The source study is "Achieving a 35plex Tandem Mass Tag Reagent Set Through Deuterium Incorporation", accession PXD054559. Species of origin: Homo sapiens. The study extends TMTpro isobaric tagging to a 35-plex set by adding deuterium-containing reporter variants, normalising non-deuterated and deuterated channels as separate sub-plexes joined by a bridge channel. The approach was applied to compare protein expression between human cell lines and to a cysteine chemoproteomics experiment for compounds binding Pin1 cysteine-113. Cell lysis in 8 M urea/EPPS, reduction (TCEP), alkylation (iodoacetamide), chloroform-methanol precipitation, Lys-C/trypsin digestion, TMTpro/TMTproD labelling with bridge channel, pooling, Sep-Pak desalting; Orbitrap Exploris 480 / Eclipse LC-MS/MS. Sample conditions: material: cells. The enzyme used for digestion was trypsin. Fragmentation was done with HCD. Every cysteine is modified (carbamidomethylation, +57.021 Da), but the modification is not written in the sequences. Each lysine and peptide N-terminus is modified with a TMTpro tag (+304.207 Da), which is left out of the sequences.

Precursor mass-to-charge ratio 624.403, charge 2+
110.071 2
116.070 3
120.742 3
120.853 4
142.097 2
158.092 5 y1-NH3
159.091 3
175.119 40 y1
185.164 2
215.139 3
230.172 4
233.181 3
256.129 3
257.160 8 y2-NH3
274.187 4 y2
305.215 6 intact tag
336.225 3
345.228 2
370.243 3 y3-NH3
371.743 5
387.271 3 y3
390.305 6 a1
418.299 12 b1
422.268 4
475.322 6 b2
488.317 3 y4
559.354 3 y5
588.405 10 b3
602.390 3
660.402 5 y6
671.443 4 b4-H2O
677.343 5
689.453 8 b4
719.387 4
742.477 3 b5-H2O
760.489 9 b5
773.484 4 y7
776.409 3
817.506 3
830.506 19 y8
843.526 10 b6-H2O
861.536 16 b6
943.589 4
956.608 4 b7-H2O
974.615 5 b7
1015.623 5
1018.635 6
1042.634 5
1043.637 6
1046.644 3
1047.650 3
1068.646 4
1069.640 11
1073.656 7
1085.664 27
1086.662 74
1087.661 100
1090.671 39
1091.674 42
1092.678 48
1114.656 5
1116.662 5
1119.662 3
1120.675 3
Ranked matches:
1) LGLTATLVR 0.99
Modifications: only the fixed ones | Elemental formula: C50[13C]7H103N13[15N]2O15 | Intensity explained: 30% | Cleavages seen: 8 of 8 | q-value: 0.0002 | Precursor neutral mass: 1246.791 Da | Order taken from the database: none